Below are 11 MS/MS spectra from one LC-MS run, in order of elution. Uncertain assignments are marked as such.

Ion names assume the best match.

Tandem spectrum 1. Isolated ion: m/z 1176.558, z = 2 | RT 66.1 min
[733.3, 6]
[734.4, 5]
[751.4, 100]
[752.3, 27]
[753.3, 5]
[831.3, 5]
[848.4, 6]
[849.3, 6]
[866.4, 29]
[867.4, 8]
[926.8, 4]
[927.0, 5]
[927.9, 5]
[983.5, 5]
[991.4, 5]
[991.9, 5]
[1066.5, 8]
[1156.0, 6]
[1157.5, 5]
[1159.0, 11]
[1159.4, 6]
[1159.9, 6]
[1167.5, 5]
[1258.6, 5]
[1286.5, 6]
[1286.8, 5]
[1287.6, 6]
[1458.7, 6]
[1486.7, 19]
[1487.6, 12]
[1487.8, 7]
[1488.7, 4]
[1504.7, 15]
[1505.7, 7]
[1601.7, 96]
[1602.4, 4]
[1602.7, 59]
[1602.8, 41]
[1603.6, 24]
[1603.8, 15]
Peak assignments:
ion	m/z
y6	751.4
y7	866.4
y9	1066.5
y15 2+	927.0
y16 2+	991.4
b9	1157.5
b10	1286.5
b12	1486.7
b13	1601.7
y6-H2O	733.3
y7-H2O	848.4
y7-NH3	849.3
a10	1258.6
a12	1458.7
precursor-H2O 2+	1167.5
y6 isotope	752.3
y7 isotope	867.4
b12 isotope	1487.6
Assignment: LQEEMLQREEAEN[Deamidated]TLQSFR
P(correct): 90%
Bonds covered: 6 of 18
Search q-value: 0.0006
Taxon: Homo sapiens
Order not shown by the fragments: L1-E3, M5-E9, A11-E12, T14-R19

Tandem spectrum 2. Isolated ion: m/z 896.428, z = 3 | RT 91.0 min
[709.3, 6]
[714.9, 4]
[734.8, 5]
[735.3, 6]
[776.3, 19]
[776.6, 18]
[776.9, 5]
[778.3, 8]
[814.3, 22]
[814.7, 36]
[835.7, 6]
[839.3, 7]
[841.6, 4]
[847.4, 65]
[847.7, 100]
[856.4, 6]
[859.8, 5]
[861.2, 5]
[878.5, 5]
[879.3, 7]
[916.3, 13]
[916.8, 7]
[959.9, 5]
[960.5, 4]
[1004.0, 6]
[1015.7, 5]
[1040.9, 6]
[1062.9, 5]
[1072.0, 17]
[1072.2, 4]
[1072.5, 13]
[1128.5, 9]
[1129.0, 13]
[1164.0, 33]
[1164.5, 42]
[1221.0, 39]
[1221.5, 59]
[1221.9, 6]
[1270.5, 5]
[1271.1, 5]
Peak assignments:
ion	m/z
y8	856.4
b9	1128.5
b16 2+	916.3
b19 2+	1072.0
b20 2+	1129.0
b21 2+	1164.5
b21 3+	776.3
b22 2+	1221.5
b22 3+	814.7
b23 3+	847.7
Assignment: NWRDPDQTDGLGLSYLSSHIANVE
P(correct): 90%
Bonds covered: 7 of 23
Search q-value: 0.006
Taxon: Homo sapiens
Termini: one end was not made by the enzyme
Order not shown by the fragments: N1-D9, G10-L16, S17-H19

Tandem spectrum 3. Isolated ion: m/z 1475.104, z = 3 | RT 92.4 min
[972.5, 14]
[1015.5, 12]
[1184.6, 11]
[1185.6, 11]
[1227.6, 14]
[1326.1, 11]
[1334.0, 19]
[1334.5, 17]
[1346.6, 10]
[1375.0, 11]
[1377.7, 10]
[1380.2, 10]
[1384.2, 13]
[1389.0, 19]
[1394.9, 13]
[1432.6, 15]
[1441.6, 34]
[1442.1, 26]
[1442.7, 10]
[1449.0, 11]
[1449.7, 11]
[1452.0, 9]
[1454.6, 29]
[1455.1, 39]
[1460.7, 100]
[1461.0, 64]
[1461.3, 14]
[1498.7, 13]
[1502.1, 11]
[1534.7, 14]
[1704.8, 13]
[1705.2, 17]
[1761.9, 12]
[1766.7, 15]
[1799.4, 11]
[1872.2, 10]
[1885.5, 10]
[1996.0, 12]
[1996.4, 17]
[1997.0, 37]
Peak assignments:
ion	m/z
b11	1377.7
b22 2+	1334.5
b23 2+	1384.2
b26 2+	1534.7
b29 2+	1705.2
y13 or b24 2+	1441.6
Assignment: KLHEEEIQELQAQIQ[Deamidated]EQHVQIDVDVSKPDLTAALRDVR at M+1
P(correct): 10%
Lower-ranked matches: KLHEEEIQELQAQIQEQ[Deamidated]HVQIDVDVSKPDLTAALRDVR at M+1 - 10%; KLHEEEIQELQAQ[Deamidated]IQEQHVQIDVDVSKPDLTAALRDVR at M+1 - 10%; KLHEEEIQELQAQIQEQHVQ[Deamidated]IDVDVSKPDLTAALRDVR at M+1 - 10%

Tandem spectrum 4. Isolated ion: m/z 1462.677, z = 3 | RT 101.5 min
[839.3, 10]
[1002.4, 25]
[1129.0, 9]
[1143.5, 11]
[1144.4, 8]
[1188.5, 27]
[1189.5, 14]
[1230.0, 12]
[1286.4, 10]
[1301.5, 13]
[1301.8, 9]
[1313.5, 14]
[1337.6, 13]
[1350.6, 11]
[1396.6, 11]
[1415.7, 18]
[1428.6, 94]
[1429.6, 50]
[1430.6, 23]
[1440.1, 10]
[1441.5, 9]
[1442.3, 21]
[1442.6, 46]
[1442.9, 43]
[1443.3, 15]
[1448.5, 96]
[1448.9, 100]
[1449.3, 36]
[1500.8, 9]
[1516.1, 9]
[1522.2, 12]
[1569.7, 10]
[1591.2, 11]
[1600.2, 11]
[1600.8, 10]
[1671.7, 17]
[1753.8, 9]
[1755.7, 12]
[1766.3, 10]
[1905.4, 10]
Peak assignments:
ion	m/z
y8	839.3
y9	1002.4
y11	1188.5
y23 2+	1301.8
y32 2+	1755.7
b9	1143.5
b11	1313.5
b12	1428.6
b22 2+	1230.0
b23 2+	1286.4
b24 2+	1350.6
b28 2+	1600.2
y13-NH3	1441.5
b20 2+ or b30 3+	1129.0
b28-NH3 2+ or b28-H2O 2+	1591.2
b9 isotope	1144.4
y11 isotope	1189.5
b12 isotope	1429.6
Assignment: FWEVISDEHGIDPTGTYHGDSDLQLDR[Deamidated]ISVYYNEATGGK
P(correct): 35%

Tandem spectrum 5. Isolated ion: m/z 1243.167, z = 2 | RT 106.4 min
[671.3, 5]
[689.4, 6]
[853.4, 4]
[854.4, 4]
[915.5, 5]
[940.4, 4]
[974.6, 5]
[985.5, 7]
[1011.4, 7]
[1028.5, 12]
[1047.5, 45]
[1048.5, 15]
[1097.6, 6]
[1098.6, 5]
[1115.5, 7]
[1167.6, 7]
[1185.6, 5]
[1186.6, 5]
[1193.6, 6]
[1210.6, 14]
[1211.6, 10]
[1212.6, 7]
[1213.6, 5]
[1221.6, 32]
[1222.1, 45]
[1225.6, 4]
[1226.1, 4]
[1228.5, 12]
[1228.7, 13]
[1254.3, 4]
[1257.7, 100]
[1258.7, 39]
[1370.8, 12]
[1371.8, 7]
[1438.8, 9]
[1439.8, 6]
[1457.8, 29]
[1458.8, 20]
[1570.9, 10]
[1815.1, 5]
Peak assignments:
ion	m/z
y6	689.4
y9	1047.5
y11	1257.7
y12	1370.8
y13	1457.8
y14	1570.9
y16	1815.1
b6	671.3
b8	915.5
b9	1028.5
b10	1115.5
b11	1228.7
b13	1438.8
b9-NH3	1011.4
b10-H2O	1097.6
b11-H2O	1210.6
y9 isotope	1048.5
y11 isotope	1258.7
y12 isotope	1371.8
y13 isotope	1458.8
Assignment: LLEGEESR[Deamidated]ISLPLPNFSSLNLR
P(correct): 40%

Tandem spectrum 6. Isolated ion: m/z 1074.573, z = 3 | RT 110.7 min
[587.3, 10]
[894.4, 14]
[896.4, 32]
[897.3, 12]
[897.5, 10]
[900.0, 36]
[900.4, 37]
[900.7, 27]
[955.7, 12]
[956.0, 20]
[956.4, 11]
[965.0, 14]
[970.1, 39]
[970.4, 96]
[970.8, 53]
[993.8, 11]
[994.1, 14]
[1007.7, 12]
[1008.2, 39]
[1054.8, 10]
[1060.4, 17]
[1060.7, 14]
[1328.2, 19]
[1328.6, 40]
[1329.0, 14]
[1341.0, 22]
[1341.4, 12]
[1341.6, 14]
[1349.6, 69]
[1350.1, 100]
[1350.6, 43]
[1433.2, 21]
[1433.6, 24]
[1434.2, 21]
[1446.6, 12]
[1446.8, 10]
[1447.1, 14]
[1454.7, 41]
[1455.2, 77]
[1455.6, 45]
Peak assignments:
ion	m/z
y5	587.3
y8	896.4
y17 2+	970.1
y24 2+	1350.1
y24 3+	900.4
y26 2+	1455.2
y27 3+	1008.2
b19-H2O 2+	1054.8
y8 isotope	897.3
Assignment: ISLPLPNFSSLNLR[Deamidated]ETNLDSLPLVDTHSK
P(correct): 25%
Lower-ranked matches: ISLPLPNFSSLNLRETN[Deamidated]LDSLPLVDTHSK - 15%; ISLPLPN[Deamidated]FSSLNLRETNLDSLPLVDTHSK - 10%
Localization is not certain.

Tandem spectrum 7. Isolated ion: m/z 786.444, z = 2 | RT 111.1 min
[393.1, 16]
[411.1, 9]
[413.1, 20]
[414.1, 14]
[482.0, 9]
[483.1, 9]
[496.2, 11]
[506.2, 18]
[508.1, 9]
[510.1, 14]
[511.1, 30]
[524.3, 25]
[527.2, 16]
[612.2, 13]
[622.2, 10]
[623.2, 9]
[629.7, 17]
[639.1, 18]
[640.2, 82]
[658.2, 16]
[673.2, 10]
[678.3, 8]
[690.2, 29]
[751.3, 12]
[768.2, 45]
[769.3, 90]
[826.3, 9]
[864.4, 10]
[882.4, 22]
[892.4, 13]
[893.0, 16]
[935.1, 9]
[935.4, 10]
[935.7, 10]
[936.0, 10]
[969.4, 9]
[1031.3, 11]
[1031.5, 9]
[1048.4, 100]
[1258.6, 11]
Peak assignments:
ion	m/z
y6	690.2
y9	1048.4
y11	1258.6
y11 2+	629.7
b4	411.1
b5	524.3
b8	882.4
b9	969.4
y6-NH3	673.2
b4-H2O	393.1
b5-H2O	506.2
b8-H2O	864.4
a5	496.2
Assignment: ISLPLPNFSSLN[Deamidated]LR
P(correct): 40%

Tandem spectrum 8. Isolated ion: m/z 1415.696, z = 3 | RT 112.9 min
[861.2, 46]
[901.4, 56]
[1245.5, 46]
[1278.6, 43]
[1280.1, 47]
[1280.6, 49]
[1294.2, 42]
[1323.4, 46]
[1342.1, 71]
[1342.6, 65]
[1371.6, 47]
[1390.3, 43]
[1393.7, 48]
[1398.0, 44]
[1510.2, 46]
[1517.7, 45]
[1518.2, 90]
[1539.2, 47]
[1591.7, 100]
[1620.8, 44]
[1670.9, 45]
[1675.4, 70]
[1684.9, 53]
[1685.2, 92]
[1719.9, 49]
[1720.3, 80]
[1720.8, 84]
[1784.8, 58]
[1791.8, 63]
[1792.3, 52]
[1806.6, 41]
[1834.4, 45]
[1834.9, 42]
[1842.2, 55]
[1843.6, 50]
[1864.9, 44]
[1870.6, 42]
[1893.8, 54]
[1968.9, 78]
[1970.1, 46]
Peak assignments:
ion	m/z
y7	901.4
y11	1393.7
y13	1620.8
y21 2+	1280.6
y25 2+	1518.2
y26 2+	1591.7
y27 2+	1685.2
y28 2+	1720.8
y30 2+	1792.3
y32 2+	1893.8
Assignment: SEEITTGSAWFSFLESHN[Deamidated]KLDKDNLSYIEHIFEISR at M+1
P(correct): 35%
Lower-ranked matches: SEEITTGSAWFSFLESHNKLDKDNLSYIEHIFEISR at M+2 - 35%; SEEITTGSAWFSFLESHNKLDKDN[Deamidated]LSYIEHIFEISR at M+1 - 20%
The 1 Da shift has two readings: isotope or deamidation.
Taxon: Homo sapiens

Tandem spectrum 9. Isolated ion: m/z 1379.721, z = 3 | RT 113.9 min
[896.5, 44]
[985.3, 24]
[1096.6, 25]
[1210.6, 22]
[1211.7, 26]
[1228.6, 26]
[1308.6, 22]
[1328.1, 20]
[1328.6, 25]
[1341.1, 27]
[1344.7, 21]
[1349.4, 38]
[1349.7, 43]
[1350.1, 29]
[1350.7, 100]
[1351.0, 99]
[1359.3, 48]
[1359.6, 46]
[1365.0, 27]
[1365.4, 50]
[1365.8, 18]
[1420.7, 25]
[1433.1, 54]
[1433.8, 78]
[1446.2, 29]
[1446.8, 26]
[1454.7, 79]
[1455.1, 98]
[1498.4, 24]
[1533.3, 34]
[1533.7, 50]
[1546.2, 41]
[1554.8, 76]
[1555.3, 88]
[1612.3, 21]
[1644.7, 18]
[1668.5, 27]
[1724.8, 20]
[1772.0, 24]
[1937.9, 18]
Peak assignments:
ion	m/z
y8	896.5
y10	1096.6
y11	1211.7
y17	1937.9
y24 2+	1350.1
y26 2+	1455.1
y28 2+	1554.8
b18 2+	985.3
b24 2+	1349.4
b11-NH3	1210.6
y13-H2O or b13-NH3	1420.7
y26-NH3 2+ or y26-H2O 2+	1446.2
Assignment: LLEGEESRISLPLPNFSSLN[Deamidated]LRETNLDSLPLVDTHSK at M+2
P(correct): 50%
Lower-ranked matches: LLEGEESRISLPLPN[Deamidated]FSSLNLRETNLDSLPLVDTHSK at M+2 - 20%; LLEGEESRISLPLPNFSSLNLRETN[Deamidated]LDSLPLVDTHSK at M+2 - 20%
Taxon: Homo sapiens

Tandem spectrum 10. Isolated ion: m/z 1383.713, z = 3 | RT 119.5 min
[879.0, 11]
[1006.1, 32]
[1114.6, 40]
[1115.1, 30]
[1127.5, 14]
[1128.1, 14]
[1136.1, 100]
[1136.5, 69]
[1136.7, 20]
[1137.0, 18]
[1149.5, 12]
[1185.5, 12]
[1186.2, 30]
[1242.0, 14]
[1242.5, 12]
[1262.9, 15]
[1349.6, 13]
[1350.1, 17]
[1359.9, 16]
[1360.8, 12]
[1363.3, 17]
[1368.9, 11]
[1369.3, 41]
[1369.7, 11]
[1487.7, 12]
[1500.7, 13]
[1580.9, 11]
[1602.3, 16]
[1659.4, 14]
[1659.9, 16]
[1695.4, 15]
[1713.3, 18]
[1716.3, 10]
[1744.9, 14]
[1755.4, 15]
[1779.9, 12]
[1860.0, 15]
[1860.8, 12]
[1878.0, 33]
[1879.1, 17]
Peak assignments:
ion	m/z
y11	1149.5
y12	1262.9
y13	1359.9
y18 2+	1006.1
y21 2+	1185.5
y22 2+	1242.0
y24 2+	1350.1
y26 2+	1487.7
y28 2+	1602.3
y30 2+	1716.3
b16	1779.9
b26 2+	1500.7
y20 2+ or b30 3+	1136.1
y13 isotope	1360.8
Assignment: FDGALNVDLTEFQTN[Deamidated]LVPYPRIHFPLATYAPVISAEK at M+1
P(correct): 80%
Lower-ranked matches: FDGALNVDLTEFQ[Deamidated]TNLVPYPRIHFPLATYAPVISAEK at M+1 - 5%

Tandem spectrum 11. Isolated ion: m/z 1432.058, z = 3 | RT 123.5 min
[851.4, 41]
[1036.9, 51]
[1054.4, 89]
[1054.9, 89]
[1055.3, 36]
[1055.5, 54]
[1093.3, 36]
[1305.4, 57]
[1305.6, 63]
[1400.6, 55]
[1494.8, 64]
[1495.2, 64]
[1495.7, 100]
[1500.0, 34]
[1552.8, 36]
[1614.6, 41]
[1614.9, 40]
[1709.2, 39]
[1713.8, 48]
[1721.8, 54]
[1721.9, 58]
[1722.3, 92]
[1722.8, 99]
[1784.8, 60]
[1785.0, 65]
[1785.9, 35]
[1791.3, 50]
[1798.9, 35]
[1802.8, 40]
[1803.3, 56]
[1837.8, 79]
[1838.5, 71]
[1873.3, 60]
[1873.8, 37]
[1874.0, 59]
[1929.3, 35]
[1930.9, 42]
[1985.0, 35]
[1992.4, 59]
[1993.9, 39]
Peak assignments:
ion	m/z
y10	1400.6
y11	1500.0
y12	1614.6
y14	1785.0
y26 2+	1495.7
y27 2+	1552.8
y30 2+	1722.8
y32 2+	1837.8
y33 2+	1873.3
y35 2+	1993.9
b8	851.4
b12	1305.6
b32 2+	1709.2
b33 2+	1791.3
b35 2+	1929.3
b17 or y31 2+	1802.8
y14 isotope	1785.9
Assignment: GHLQIAAC[Carbamidomethyl]PNQDPLQ[Deamidated]GTTGLIPLLGIDVWEHAYYLQYK
P(correct): 45%
Lower-ranked matches: GHLQIAAC[Carbamidomethyl]PN[Deamidated]QDPLQGTTGLIPLLGIDVWEHAYYLQYK - 10%
Localization is not certain.

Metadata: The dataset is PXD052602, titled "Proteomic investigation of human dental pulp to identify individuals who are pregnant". This sample is of Homo sapiens origin. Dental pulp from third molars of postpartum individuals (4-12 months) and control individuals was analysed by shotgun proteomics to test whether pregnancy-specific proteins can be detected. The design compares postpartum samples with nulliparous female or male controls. Sample conditions: material: dental pulp. The proteins had been digested by trypsin. Note that the data were acquired on LTQ Orbitrap Elite with CID fragmentation. Fragment tolerance: 0.5 m/z.